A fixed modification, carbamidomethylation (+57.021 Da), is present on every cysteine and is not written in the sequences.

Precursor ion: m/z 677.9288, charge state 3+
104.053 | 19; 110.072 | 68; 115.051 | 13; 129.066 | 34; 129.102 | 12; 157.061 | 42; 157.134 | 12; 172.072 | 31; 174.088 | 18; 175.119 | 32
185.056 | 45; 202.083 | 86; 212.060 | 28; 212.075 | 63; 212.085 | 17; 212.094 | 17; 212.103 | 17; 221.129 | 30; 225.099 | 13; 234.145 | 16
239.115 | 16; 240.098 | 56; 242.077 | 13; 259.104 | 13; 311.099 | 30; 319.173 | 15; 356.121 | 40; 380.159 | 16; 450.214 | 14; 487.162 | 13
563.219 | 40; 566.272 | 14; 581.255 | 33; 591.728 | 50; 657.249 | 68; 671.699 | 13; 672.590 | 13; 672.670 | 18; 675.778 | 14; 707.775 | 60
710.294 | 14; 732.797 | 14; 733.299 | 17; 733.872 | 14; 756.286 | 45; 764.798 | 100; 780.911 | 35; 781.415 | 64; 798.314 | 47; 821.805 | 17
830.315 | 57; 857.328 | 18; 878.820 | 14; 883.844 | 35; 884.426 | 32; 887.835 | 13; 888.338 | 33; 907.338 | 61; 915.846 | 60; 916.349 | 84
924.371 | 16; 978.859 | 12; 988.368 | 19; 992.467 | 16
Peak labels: {"175.119": "y1+", "319.173": "y3+", "450.214": "y4+", "581.255": "y5+", "710.294": "y6+", "857.328": "y7+", "988.368": "y8+", "563.219": "y9++", "591.728": "y10++", "657.249": "y11++", "707.775": "y12++", "764.798": "y13++", "830.315": "y14++", "915.846": "y16++", "202.083": "b2+", "259.104": "b3+", "907.338": "b9+", "924.371": "y8-CH4SO+", "675.778": "y12-CH4SO++", "732.797": "y13-CH4SO++", "756.286": "y13-NH3++", "798.314": "y14-CH4SO++", "821.805": "y14-NH3++", "878.820": "y15-NH3++", "883.844": "y16-CH4SO++", "185.056": "b2-NH3+", "242.077": "b3-NH3+", "356.121": "b4-NH3+", "487.162": "b5-NH3+", "174.088": "a2+", "172.072": "int NG", "104.053": "immonium M", "110.072": "immonium H", "733.299": "y13-CH4SO++ isotope", "916.349": "y16++ isotope"}
Shortlist:
1) SNGNMNTMGHMM[Oxidation]EMMGSR	good
2) SNGNMNTMGHM[Oxidation]MEMMGSR	speculative
Positional isomers that this scan does not fully resolve.
Molecular formula: C75H126N26O28S6; Calculated mass: 2030.7559 Da; Matched intensity: 65%; Bonds covered: 15 of 17; Neutral mass: 2030.765 Da; Order not fixed by the main ion series: S1-N2, G16-S17

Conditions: Source species: Homo sapiens. Sample details: strain: U2OS; material: cells; method: Q Exactive HF; fraction: F5. Frag. method: HCD.